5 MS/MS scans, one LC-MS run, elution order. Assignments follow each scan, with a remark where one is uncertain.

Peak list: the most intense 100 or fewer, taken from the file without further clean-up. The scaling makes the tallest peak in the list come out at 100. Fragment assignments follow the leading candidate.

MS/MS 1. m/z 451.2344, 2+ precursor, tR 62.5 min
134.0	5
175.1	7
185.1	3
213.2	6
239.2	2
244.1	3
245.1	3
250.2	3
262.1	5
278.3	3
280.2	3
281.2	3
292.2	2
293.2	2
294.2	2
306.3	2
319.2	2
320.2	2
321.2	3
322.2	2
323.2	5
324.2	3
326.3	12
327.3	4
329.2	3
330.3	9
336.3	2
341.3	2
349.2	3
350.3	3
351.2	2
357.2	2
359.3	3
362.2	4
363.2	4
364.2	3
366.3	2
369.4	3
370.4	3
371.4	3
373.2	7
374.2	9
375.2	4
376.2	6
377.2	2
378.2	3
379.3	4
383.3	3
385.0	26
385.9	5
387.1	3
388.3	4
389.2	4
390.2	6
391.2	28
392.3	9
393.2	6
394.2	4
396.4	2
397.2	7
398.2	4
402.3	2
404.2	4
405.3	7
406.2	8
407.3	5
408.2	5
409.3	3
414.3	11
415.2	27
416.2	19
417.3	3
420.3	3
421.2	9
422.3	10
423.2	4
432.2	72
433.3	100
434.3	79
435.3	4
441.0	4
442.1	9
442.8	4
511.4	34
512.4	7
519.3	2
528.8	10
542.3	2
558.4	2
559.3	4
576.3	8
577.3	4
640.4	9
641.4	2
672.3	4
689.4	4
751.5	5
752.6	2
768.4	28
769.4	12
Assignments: y1 at 134.0, y2 at 262.1, y3 at 391.2, y5 at 576.3, y6 at 689.4, b2 at 213.2, b3 at 326.3, b4 at 383.3, b5 at 511.4, b6 at 640.4, b7 at 768.4, y2-H2O at 244.1, y2-NH3 at 245.1, y3-H2O at 373.2, y3-NH3 at 374.2, y5-NH3 at 559.3, y6-NH3 at 672.3, a2 at 185.1, y3 isotope at 392.3, b5 isotope at 512.4, y5 isotope at 577.3, b6 isotope at 641.4, b7 isotope at 769.4
Match: IVLGQEQD
Certainty: good
Competing matches: LVLGQEQD (speculative)

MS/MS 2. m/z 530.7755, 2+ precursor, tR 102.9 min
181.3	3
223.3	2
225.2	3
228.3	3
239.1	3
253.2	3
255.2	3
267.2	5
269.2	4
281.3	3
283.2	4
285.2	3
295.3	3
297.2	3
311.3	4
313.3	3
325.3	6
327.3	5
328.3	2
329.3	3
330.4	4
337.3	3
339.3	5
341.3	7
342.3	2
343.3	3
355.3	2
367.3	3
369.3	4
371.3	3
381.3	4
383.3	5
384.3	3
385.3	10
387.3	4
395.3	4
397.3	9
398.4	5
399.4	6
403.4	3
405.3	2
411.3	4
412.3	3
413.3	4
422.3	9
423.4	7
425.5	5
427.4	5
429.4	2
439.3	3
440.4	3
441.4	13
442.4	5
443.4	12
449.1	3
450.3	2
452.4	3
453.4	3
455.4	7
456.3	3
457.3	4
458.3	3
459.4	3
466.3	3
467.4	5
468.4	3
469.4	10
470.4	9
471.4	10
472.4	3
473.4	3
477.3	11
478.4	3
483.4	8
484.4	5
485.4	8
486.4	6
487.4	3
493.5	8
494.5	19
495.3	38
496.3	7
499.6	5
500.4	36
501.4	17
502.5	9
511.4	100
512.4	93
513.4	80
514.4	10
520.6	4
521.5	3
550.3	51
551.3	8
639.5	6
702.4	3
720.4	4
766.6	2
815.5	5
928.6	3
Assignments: y4 at 422.3, y5 at 550.3, y7 at 720.4, b2 at 228.3, b3 at 341.3, b5 at 511.4, b6 at 639.5, y7-H2O at 702.4, y8-H2O at 815.5, b4-NH3 at 381.3, b5-NH3 at 494.5, a3 at 313.3, y5 isotope at 551.3
Match: NIIGLQMGTN
Certainty: good

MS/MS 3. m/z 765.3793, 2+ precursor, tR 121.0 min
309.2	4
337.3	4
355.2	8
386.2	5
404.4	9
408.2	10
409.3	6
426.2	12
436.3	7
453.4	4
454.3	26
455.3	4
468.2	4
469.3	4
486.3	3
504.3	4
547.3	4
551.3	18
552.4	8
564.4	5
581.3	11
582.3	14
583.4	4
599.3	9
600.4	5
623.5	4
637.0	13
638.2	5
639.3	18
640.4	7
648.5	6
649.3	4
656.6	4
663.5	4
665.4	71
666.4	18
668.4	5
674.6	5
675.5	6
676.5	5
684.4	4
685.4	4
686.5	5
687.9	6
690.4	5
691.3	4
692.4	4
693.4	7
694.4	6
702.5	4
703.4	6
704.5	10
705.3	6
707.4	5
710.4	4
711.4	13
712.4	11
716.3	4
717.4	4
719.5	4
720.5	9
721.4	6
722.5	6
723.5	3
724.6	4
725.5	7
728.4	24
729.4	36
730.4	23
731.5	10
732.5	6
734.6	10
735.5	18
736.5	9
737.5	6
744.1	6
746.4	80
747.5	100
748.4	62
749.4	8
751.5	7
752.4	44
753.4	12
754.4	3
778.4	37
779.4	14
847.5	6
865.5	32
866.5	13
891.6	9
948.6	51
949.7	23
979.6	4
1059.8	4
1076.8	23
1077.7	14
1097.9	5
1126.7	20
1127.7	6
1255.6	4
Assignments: y3 at 404.4, y4 at 551.3, y5 at 665.4, y6 at 778.4, y7 at 891.6, y8 at 948.6, y9 at 1076.8, y11++ at 637.0, b4 at 355.2, b5 at 454.3, b6 at 582.3, b7 at 639.3, b8 at 752.4, b9 at 865.5, b10 at 979.6, b11 at 1126.7, b12 at 1255.6, y3-H2O at 386.2, b4-H2O at 337.3, b5-H2O at 436.3, b6-H2O at 564.4, b9-H2O at 847.5, a5 at 426.2, b5 isotope at 455.3, y4 isotope at 552.4, b6 isotope at 583.4, b7 isotope at 640.4, y5 isotope at 666.4, b8 isotope at 753.4, y6 isotope at 779.4, b9 isotope at 866.5, y8 isotope at 949.7, y9 isotope at 1077.7, b11 isotope at 1127.7
Match: [+27.9949]-GDGPVQGIINFEQK
Certainty: good

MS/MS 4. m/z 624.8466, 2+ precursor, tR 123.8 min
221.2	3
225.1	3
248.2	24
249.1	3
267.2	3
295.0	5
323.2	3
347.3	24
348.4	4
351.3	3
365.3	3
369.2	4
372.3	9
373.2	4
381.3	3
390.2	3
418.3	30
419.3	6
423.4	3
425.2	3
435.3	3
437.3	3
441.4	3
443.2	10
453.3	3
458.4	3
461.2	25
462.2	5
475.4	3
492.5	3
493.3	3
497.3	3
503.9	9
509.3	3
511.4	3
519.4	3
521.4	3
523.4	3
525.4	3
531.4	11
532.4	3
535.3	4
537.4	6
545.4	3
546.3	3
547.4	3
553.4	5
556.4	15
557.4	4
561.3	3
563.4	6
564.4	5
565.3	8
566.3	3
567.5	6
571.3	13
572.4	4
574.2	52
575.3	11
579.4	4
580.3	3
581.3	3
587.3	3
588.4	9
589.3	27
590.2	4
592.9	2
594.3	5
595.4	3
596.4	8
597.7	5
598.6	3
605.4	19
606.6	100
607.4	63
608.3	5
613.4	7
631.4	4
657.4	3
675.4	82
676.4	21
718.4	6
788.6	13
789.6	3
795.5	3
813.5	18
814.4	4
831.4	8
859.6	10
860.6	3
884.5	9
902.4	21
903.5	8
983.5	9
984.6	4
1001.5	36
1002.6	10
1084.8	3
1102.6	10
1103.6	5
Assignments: y2 at 248.2, y3 at 347.3, y4 at 418.3, y5 at 531.4, y7 at 675.4, y8 at 788.6, y9 at 859.6, y10++ at 503.9, b3 at 390.2, b4 at 461.2, b5 at 574.2, b6 at 631.4, b7 at 718.4, b8 at 831.4, b9 at 902.4, b10 at 1001.5, b11 at 1102.6, y7-H2O at 657.4, b2-H2O at 225.1, b3-H2O at 372.3, b4-H2O at 443.2, b5-H2O at 556.4, b6-H2O at 613.4, b8-H2O at 813.5, b9-H2O at 884.5, b10-H2O at 983.5, y4 isotope at 419.3, b4 isotope at 462.2, y5 isotope at 532.4, b5-H2O isotope at 557.4, b5 isotope at 575.3, y7 isotope at 676.4, y8 isotope at 789.6, b8-H2O isotope at 814.4, y9 isotope at 860.6, b9 isotope at 903.5, b10-H2O isotope at 984.6, b10 isotope at 1002.6, b11 isotope at 1103.6
Match: [+27.9949]-TLM[+15.9949]ALGSLAVTK
Certainty: fair
Competing matches: T[+27.9949]LM[+15.9949]ALGSLAVTK (speculative)

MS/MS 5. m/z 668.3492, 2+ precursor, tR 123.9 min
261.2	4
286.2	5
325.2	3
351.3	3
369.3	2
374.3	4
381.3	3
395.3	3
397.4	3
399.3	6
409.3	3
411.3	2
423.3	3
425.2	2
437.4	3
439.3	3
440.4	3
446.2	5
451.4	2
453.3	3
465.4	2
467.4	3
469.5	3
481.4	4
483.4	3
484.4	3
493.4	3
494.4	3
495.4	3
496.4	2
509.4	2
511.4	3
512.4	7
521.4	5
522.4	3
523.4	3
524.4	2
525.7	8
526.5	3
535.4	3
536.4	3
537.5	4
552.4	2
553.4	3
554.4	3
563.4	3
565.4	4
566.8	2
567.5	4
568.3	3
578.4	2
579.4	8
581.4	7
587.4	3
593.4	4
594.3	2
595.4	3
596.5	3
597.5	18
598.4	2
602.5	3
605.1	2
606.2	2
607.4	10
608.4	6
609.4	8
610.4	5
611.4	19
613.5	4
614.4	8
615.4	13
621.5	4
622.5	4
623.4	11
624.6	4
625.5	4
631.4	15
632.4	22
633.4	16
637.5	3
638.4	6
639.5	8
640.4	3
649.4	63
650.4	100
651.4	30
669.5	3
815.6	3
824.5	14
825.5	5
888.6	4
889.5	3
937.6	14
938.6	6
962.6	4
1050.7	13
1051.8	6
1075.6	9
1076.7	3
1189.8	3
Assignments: y2 at 261.2, y3 at 374.3, y4 at 521.4, y5 at 650.4, y6 at 824.5, y7 at 937.6, y8 at 1050.7, y8++ at 525.7, b3 at 286.2, b4 at 399.3, b5 at 512.4, b7 at 815.6, b8 at 962.6, b9 at 1075.6, b10 at 1189.8, y5-H2O at 632.4, b4-H2O at 381.3, b5-H2O at 494.4, y5 isotope at 651.4, y6 isotope at 825.5, y7 isotope at 938.6, y8 isotope at 1051.8, b9 isotope at 1076.7
Match: DGIILC[+71.0371]EFINK
Certainty: good

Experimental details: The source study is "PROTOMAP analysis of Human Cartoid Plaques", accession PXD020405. Sample: Homo sapiens. Sample conditions: material: carotid atherosclerotic plaque tissue; clinical group: carotid atherosclerosis; method: SDS-PAGE in-gel tryptic digest, label-free LC-MS/MS; fraction: gel band 22. The protease here was trypsin. Fragmentation: CID. Fragment tolerance: 0.5 m/z.